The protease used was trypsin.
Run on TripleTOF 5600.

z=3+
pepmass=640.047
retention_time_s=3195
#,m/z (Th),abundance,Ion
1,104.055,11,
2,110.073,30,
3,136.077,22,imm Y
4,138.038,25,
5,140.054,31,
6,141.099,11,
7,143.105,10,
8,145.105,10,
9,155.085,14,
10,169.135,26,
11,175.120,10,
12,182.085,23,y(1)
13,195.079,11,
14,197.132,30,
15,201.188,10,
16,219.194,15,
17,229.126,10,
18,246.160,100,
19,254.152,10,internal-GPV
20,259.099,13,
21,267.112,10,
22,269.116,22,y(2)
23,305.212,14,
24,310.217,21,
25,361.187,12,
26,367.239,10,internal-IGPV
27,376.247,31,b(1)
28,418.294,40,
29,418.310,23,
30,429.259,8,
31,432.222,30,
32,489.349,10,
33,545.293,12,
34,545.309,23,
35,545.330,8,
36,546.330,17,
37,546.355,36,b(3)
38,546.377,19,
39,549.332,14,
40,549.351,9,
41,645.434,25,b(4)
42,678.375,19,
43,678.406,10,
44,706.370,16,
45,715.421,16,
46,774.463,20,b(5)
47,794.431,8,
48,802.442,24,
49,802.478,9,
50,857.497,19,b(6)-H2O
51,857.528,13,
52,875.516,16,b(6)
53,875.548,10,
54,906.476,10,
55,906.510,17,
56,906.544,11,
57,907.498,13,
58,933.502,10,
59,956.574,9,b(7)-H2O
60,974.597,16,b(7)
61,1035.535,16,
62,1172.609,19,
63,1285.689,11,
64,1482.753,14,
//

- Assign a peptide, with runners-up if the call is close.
  [iTRAQ8plex]-ALGVETVPVLIGPVSY
Posterior probability: 0.99
Other candidates: none found

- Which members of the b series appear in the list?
  b1, b3, b4, b5, b6 and b7.

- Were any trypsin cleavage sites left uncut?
  No missed cleavages.

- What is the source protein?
  5-methyltetrahydropteroyltriglutamate--homocysteine S-methyltransferase (Ahy_B06g084100, A0A444YR86), residues 183 to 198 (not unique: other genes encoding it, 1).